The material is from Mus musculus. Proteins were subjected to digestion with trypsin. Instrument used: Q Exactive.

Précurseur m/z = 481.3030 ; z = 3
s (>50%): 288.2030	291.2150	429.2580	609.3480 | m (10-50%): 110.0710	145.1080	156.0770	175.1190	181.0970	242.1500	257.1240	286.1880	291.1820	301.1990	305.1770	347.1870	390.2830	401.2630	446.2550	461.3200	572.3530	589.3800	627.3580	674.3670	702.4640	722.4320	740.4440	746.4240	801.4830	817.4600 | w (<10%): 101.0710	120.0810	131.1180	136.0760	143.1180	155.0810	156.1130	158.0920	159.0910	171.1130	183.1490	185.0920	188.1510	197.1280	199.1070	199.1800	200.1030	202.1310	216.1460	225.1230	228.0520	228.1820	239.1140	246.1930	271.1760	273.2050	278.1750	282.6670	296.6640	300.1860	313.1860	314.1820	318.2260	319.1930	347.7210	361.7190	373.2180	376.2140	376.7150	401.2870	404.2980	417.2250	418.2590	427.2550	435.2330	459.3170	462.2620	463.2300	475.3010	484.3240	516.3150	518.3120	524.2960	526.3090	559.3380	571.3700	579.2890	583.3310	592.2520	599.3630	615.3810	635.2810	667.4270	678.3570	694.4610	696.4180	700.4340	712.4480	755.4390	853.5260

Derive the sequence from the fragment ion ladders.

The precursor has m/z 481.3030 and charge 3+, which gives a neutral mass of 1440.887 Da.

Take water plus a proton (19.018) as the start and read the y series from the C-terminus:
y1 291.2150: +272.1972 = K(+144.10)
y2 390.2830: +99.0680 = V
y3 461.3200: +71.0370 = A
y4 589.3800: +128.0600 = Q
y5 702.4640: +113.0840 = L/I
Gap from the last y ion to MH+: 739.43 = a stretch of undetermined residues

Starting from a proton (1.007), the b series reads from the N-terminus:
b1 202.1310: +201.1237 = G with the terminal +144.10
b2 301.1990: +99.0680 = V
b3 429.2580: +128.0590 = Q
b4 526.3090: +97.0510 = P
b5 627.3580: +101.0490 = T
b6 740.4440: +113.0860 = L/I
b7 853.5260: +113.0820 = L/I

Calculated mass 1440.891 Da; matched peptide (itraq4)-GVQPTILQAVK(itraq4). Caveat: nothing in these steps tells L from I.

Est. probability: 99%
Fragment matches: {"y1": 291.2150, "y2": 390.2830, "y3": 461.3200, "y4": 589.3800, "y5": 702.4640, "b1": 202.1310, "b2": 301.1990, "b3": 429.2580, "b4": 526.3090, "b5": 627.3580, "b6": 740.4440, "b7": 853.5260, "y4-H2O": 571.3700, "y4-NH3": 572.3530, "b5-H2O": 609.3480, "b6-H2O": 722.4320, "a2": 273.2050, "a3": 401.2630, "a5": 599.3630, "a6": 712.4480, "precursor-H2O³⁺": 475.3010, "AV-CO internal": 143.1180, "AV internal": 171.1130, "PT-H2O internal": 181.0970, "PT internal": 199.1070, "QA internal": 200.1030, "LQ internal": 242.1500, "LQA internal": 313.1860, "imm(Q)": 101.0710, "cleaved tag": 145.1080}